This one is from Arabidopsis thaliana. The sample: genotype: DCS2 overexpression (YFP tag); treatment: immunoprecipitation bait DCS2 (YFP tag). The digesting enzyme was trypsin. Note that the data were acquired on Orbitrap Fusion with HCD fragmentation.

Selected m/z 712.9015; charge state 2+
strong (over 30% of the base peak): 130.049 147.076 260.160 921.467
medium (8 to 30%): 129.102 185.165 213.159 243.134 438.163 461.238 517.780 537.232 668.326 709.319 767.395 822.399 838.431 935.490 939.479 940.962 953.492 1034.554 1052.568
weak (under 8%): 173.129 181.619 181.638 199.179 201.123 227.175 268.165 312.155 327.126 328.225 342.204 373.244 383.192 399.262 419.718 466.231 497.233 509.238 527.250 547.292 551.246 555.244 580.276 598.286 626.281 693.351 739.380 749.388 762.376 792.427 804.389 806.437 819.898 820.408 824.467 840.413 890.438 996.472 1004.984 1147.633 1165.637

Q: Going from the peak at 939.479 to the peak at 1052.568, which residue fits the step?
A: The residue matching the gap of 113.089 is leucine or isoleucine (L/I), residue mass 113.084.

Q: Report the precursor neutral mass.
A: Neutral mass: 1423.788 Da; formula: (m/z − 1.00728) × 2.

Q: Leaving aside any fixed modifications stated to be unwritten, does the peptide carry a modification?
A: No modifications to list.

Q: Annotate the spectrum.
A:
m/z 147.076: y1+ +Q
m/z 260.160: y2+ +L
m/z 373.244: y3+ +L
m/z 213.159: b2+ +VI
m/z 342.204: b3+ +E
m/z 668.326: b7+
m/z 767.395: b8+ +V
m/z 838.431: b9+ +A
m/z 939.479: b10+ +T
m/z 1052.568: b11+ +I
m/z 1165.637: b12+ +L
m/z 130.049: y1-NH3+
m/z 243.134: y2-NH3+
m/z 749.388: b8-H2O+
m/z 921.467: b10-H2O+
m/z 1034.554: b11-H2O+
m/z 1147.633: b12-H2O+
m/z 185.165: a2+
m/z 199.179: internal-IL-CO
m/z 227.175: internal-IL
m/z 312.155: internal-PDV
m/z 328.225: internal-TIL
m/z 383.192: internal-PDVA
m/z 399.262: internal-ATIL

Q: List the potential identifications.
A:
#1 VIEGGPDVATILLQ | 0.99

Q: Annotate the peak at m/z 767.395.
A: The m/z 767.395 peak is b8+, meaning the first 8 residues (VIEGGPDV), charge 1+.

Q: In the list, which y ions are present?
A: y1, y2 and y3.